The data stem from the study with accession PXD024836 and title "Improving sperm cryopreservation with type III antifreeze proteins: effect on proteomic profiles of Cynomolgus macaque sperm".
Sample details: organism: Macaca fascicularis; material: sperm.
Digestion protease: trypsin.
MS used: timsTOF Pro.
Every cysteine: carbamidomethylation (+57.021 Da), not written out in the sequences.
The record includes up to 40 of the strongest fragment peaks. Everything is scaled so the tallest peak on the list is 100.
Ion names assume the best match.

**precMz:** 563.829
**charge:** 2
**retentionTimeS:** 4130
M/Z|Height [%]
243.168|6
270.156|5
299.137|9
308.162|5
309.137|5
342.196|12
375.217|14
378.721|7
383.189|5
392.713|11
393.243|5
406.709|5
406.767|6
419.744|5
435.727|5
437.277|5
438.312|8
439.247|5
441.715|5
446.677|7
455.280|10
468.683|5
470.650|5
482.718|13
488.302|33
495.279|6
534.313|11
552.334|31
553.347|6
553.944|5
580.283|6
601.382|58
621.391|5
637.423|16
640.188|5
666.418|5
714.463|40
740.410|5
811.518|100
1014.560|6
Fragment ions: 375.22 -> y3; 488.30 -> y4; 601.38 -> y5; 714.46 -> y6; 811.52 -> y7; 243.17 -> y2-NH3; 342.20 -> internal LLD; 455.28 -> internal LLLD; 552.33 -> internal PLLLD
Peptide: DSIPLLLDLK
ID confidence: probable, 90%
Calculated monoisotopic mass: 1125.6645 Da
Explained intensity: 60%
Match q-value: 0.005
Neutral mass: 1125.643 Da